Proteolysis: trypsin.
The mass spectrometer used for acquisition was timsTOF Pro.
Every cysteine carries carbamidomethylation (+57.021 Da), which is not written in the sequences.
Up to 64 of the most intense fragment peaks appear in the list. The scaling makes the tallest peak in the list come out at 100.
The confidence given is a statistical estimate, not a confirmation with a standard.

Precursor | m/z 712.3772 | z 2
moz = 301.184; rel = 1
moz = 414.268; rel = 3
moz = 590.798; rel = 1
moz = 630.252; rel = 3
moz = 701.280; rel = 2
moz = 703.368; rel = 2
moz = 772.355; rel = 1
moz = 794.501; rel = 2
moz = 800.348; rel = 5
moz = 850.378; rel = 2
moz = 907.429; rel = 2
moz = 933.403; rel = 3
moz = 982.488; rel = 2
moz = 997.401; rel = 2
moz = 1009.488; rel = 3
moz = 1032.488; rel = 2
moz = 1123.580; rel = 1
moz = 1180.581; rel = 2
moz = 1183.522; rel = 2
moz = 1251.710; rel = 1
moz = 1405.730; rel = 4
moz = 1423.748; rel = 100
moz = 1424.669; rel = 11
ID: GDRGEDAVPIIGPK (secure)
Modifications: none
Chemical formula: C61H102N18O21
Error: -4.8 ppm
Share of listed intensity explained: 80%
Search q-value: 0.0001
Source protein: Complement C1q subcomponent subunit B (c1qb, A0A6P6M3M9)
Protein positions: 111-124
Observed mass: 1422.740 Da
Stretches of unproven order: G1-D2, R3-D6, P9-I10, P13-K14
Identified fragments: 301.18: y_3, 414.27: y_4, 590.80: b_12++, 630.25: b_6, 701.28: b_7, 703.37: prec-H2O++, 772.36: a_8, 794.50: y_8, 800.35: b_8, 1123.58: b_11, 1180.58: b_12, 1251.71: y_12, 1423.75: prec